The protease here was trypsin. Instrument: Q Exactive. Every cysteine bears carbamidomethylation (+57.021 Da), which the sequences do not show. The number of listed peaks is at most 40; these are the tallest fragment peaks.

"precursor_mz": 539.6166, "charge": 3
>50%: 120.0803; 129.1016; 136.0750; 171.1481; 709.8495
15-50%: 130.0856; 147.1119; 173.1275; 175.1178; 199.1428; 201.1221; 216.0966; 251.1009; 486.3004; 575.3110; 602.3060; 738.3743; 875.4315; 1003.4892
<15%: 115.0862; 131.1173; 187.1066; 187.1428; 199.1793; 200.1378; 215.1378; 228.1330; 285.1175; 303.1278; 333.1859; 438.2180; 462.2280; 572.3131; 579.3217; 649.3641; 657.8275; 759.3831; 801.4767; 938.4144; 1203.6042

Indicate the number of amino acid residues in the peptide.
Peptide length = 14 residues.

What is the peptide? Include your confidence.
VVSQSLQHYLESAR, probability 0.99

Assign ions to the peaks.
y1+ 175.1178
y3+ 333.1859
y4+ 462.2280
y5+ 575.3110
y6+ 738.3743
y7+ 875.4315
y7++ 438.2180
y8+ 1003.4892
y10+ 1203.6042
y10++ 602.3060
y12++ 709.8495
y13++ 759.3831
b2+ 199.1428
y11-NH3++ 657.8275
a2+ 171.1481
internal SL-CO 173.1275
internal VS 187.1066
internal SL 201.1221
internal SQ 216.0966
internal SQS-H2O 285.1175
internal SQS 303.1278
imm(Y) 136.0750

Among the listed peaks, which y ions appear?
y1, y3, y4, y5, y6, y7, y8, y10, y12 and y13.

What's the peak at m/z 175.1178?
m/z 175.1178 corresponds to y1+, i.e. the last residue (R), charge 1+.

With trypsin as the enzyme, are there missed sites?
No site was missed.